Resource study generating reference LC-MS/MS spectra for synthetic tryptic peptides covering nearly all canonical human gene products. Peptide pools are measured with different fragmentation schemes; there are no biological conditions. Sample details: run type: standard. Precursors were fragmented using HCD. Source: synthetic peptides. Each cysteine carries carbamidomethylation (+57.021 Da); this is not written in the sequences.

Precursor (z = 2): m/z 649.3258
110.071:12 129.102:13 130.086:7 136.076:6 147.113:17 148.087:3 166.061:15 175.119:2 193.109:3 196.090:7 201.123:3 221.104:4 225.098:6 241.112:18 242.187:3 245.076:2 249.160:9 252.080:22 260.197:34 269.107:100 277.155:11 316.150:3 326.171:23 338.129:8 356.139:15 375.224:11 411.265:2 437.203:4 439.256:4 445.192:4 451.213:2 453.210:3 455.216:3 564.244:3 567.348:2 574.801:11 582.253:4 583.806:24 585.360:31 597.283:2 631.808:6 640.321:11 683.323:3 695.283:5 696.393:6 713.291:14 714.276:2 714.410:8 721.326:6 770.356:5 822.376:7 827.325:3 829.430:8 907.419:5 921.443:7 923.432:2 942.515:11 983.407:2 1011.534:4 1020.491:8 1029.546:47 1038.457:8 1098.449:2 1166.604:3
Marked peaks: 110.07 imm. H; 129.10 y1-H2O; 130.09 y1-NH3; 147.11 y1; 201.12 int(SL); 225.10 int(HS); 241.11 a2; 242.19 y2-H2O; 245.08 int(DE); 260.20 y2; 269.11 b2; 316.15 int(SLD); 326.17 int(PLD); 338.13 b3-H2O; 356.14 b3; 375.22 y3; 439.26 int(PLDL); 445.19 int(SLDE); 451.21 b4-H2O; 453.21 b8-H2O++; 455.22 int(LDEP); 567.35 y5-H2O; 574.80 y10-H2O++; 583.81 y10++; 585.36 y5; 640.32 precursor-H2O++; 695.28 b6-H2O; 696.39 y6-H2O; 713.29 b6; 714.41 y6; 829.43 y7; 923.43 b8; 942.52 y8; 1011.53 y9-H2O; 1029.55 y9; 1038.46 b9; 1166.60 y10
Peptide call: MHSLDEPLDLK
Confidence: 99%
Close rivals: none
Modified residues: none; Elemental formula: C56H92N14O19S; Monoisotopic mass: 1296.6384 Da; Mass error: -1.0 ppm; Matched intensity: 76%; Order taken from the database: P7-L8